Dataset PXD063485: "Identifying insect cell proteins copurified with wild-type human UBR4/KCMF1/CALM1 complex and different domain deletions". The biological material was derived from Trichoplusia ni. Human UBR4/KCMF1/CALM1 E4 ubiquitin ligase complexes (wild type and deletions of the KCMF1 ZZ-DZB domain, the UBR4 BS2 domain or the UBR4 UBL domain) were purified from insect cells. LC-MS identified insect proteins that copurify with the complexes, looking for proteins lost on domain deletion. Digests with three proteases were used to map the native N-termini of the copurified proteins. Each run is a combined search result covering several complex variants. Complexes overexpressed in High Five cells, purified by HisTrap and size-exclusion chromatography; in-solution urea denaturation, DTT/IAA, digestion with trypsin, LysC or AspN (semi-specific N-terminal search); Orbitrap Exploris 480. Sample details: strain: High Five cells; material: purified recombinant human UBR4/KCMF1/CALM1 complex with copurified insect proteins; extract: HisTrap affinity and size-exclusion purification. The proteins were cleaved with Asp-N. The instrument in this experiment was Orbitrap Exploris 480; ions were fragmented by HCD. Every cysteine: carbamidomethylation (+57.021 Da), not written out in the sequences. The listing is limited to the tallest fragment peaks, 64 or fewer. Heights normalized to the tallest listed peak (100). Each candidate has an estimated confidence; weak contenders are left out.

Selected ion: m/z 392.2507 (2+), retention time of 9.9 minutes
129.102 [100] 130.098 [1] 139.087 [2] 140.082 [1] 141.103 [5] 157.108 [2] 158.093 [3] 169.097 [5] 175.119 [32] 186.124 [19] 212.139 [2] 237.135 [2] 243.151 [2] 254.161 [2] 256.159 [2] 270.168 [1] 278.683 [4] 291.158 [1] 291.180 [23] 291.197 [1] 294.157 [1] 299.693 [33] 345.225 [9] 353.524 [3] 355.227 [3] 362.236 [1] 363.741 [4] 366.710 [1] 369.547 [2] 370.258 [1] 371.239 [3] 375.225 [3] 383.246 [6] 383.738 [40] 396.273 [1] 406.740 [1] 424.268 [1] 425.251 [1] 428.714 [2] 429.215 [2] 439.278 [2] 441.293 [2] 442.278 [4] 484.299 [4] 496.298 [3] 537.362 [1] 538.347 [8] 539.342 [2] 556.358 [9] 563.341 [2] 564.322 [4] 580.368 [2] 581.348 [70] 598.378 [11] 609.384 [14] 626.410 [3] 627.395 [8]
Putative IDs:
1. GKPRGIR, very high
Modified residues: none | Elemental formula: C33H62N14O8 | Share of listed intensity explained: 60% | Source protein: Small ribosomal subunit protein uS12 (LOC113494599, A0A7E5VKI7) | Location: 2-8 | Organism: Trichoplusia ni | Cleavage: one end was not made by the enzyme | Order not shown by the fragments: P3-R4
Matched peaks:
157.108 y1-H2O+
158.093 y1-NH3+
169.097 b2-NH3+
175.119 y1+
186.124 b2+
254.161 internal PR
291.180 y5-NH3++
299.693 y5++
345.225 y3+
355.227 y6-NH3++
363.741 y6++
383.246 parent-H2O++
383.738 parent-NH3++
424.268 internal PRGI
439.278 b4+
484.299 y4-NH3+
496.298 b5+
581.348 y5-NH3+
598.378 y5+
609.384 b6+